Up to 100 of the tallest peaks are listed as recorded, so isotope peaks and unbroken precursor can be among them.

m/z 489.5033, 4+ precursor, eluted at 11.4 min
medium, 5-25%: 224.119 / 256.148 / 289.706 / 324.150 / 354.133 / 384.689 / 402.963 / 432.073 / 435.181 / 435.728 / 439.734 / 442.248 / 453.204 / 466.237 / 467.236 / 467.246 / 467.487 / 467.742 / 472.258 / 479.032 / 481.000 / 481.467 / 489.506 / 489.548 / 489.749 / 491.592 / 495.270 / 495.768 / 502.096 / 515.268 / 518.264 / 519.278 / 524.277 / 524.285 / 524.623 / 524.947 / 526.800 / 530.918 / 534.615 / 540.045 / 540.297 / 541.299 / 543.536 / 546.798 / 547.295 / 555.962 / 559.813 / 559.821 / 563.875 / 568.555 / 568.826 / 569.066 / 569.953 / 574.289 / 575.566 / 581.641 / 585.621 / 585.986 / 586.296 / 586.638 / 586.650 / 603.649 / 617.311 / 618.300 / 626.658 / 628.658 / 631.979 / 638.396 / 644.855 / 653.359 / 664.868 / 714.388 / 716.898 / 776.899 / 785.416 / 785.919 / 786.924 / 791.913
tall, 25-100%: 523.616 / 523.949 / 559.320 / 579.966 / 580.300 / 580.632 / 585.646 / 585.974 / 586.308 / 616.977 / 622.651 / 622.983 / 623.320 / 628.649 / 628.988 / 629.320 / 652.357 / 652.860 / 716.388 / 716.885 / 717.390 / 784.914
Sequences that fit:
- AEWHQWKSTHRRLYG (99%)
Molecular formula: C89H127N29O22
Monoisotopic mass: 1953.9710 Da
Mass error: +6.7 ppm
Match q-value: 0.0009
Species: Mus musculus
Precursor neutral mass: 1953.984 Da
Order not fixed by the main ion series: S8-G15
Annotated peaks:
m/z 523.616: y12(3+)
m/z 716.885: y11(2+) M+1
m/z 523.949: y12(3+) M+1
m/z 652.357: y10(2+)
m/z 585.646: y13(3+)
m/z 716.388: y11(2+)
m/z 628.649: y14(3+)
m/z 580.300: internal-HQWK
m/z 629.320: y14(3+) M+2
m/z 784.914: y12(2+)
m/z 652.860: y10(2+) M+1
m/z 628.988: y14(3+) M+1
m/z 559.320: y9(2+)
m/z 717.390: y11(2+) M+2
m/z 653.359: y10(2+) M+2
m/z 785.919: y12(2+) M+2
m/z 489.506: precursor(4+)
m/z 524.623: y12(3+) M+3
m/z 559.821: y9(2+) M+1
m/z 495.270: y8(2+)
m/z 785.416: y12(2+) M+1
m/z 524.285: y12(3+) M+2
m/z 585.986: y13(3+) M+1

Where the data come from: Taxon: Mus musculus. Sample conditions: material: liver; extract: endogenous peptide extract. Protease digestion: not performed. Instrument for these spectra: timsTOF HT.